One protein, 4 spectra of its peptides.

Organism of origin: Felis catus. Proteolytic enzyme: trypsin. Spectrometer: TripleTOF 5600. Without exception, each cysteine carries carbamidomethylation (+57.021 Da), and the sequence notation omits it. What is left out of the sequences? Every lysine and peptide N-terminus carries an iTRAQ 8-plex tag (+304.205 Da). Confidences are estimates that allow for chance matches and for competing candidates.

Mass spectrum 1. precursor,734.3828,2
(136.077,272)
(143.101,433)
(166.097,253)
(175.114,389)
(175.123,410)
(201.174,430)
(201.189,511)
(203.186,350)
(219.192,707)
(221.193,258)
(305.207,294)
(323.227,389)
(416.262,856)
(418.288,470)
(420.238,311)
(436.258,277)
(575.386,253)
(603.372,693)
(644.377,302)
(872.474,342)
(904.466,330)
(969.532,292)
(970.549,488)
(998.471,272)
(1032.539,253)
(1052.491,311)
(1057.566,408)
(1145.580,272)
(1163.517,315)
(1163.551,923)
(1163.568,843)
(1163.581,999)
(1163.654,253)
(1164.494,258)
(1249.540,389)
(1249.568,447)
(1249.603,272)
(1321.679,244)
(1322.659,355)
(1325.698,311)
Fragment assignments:
* 175.12 = y_1
* 416.26 = y_3
* 644.38 = y_5
* 904.47 = y_7
* 1032.54 = y_8
* 436.26 = b_1
* 1052.49 = b_6
* 1163.55 = b_7-NH3
Sequence: MQMEIDQLR [99%]

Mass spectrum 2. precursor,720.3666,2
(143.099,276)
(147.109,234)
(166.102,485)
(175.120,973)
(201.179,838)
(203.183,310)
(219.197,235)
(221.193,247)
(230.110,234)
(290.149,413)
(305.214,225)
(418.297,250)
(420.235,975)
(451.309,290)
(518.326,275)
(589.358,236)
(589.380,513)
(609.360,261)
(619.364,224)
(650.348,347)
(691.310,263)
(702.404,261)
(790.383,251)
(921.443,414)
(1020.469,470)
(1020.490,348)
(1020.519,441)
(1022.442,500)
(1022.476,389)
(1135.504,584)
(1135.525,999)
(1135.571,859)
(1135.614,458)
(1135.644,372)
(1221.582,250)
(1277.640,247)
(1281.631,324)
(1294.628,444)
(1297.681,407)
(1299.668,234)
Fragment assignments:
* 175.12 = y_1
* 691.31 = y_5
* 790.38 = y_6
* 921.44 = y_7
* 1020.49 = y_8
* 420.24 = b_1
* 650.35 = b_3
* 305.21 = tag ion
Sequence: DVMVWSNER [99%]

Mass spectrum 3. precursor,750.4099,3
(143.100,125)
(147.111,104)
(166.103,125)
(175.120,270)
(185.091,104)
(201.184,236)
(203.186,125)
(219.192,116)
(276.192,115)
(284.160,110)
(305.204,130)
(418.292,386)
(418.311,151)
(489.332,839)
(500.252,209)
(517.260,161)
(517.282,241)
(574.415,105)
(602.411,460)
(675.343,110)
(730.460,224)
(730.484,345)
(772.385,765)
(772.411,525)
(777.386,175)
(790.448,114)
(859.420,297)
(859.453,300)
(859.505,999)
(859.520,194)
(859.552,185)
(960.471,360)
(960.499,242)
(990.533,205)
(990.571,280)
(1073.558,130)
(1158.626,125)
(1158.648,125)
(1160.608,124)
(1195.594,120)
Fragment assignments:
* 175.12 = y_1
* 517.28 = y_5
* 675.34 = y_7
* 772.39 = y_8
* 859.42 = y_9
* 960.47 = y_10
* 1073.56 = y_11
* 1160.61 = y_12
* 418.29 = b_1
* 489.33 = b_2
* 602.41 = b_3
* 730.48 = b_4
* 859.52 = b_5
* 990.57 = b_6
* 500.25 = y_5-NH3
* 1158.65 = b_8-H2O
* 574.42 = a_3
* 185.09 = internal SP
Sequence: LAIQEMVSLTSPSAPASSR [99%]

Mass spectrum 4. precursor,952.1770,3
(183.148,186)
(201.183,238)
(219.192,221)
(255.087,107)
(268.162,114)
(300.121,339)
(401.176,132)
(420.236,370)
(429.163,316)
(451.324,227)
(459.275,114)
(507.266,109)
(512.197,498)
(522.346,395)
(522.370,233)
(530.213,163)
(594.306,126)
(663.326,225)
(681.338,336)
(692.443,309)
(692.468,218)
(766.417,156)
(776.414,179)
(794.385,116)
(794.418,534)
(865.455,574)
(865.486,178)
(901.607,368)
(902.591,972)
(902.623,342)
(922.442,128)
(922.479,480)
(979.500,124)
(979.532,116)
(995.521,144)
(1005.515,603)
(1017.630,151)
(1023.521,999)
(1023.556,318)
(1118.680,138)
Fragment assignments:
* 451.32 = y_1
* 522.35 = y_2
* 692.47 = y_4
* 902.59 = y_6
* 1017.63 = y_7
* 1118.68 = y_8
* 995.52 = y_17++
* 420.24 = b_1
* 507.27 = b_2
* 594.31 = b_3
* 681.34 = b_4
* 794.42 = b_5
* 865.46 = b_6
* 922.48 = b_7
* 1023.52 = b_8
* 663.33 = b_4-H2O
* 776.41 = b_5-H2O
* 1005.52 = b_8-H2O
* 300.12 = internal PSD
* 429.16 = internal PSDE
Sequence: DSSSLAGTPSDETLATDPLGLAK [99%]

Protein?
PTPRF interacting protein alpha 3 (PPFIA3, A0ABI7YA56).

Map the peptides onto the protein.
MQMEIDQLR (490-498), DSSSLAGTPSDETLATDPLGLAK (785-807), LAIQEMVSLTSPSAPASSR (896-914), DVMVWSNER (1037-1045).

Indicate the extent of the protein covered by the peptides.
Coverage: 60 of 1194 residues, 5%.